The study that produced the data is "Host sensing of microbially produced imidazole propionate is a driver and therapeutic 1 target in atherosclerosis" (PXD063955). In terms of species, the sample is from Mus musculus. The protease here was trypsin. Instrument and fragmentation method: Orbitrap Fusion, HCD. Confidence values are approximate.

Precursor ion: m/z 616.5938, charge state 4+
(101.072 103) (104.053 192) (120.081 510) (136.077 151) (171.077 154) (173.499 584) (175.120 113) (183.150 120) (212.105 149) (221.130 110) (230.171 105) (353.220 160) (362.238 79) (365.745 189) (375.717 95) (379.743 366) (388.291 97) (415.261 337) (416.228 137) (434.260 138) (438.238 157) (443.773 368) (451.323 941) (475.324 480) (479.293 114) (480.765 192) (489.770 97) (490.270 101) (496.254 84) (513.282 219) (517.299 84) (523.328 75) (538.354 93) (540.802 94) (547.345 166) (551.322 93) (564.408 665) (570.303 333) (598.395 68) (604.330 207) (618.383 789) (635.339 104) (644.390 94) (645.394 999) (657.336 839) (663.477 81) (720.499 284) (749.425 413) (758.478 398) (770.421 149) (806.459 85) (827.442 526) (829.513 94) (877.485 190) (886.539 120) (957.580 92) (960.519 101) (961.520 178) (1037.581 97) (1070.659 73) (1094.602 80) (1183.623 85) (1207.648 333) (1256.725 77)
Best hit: [+304.2071]-GLP[+15.9949]GIAGALGEP[+15.9949]GPLGISGPP[+15.9949]GAR (likely, 75%)
Peak identities:
b4 645.394
y7 657.336
y9 827.442
b2 475.324
b5 758.478
y6 570.303
y13 1207.648
y5 513.282
y13++ 604.330
int(P[+15.9949]GPLG) 438.238
y8 770.421
y4 416.228
b7 886.539
y1 175.120
y11 1037.581
b6 829.513
int(P[+15.9949]GPLGI) 551.322
b8 957.580
y5-NH3 496.254
y12 1094.602
b1 362.238
b11 1256.725
b9 1070.659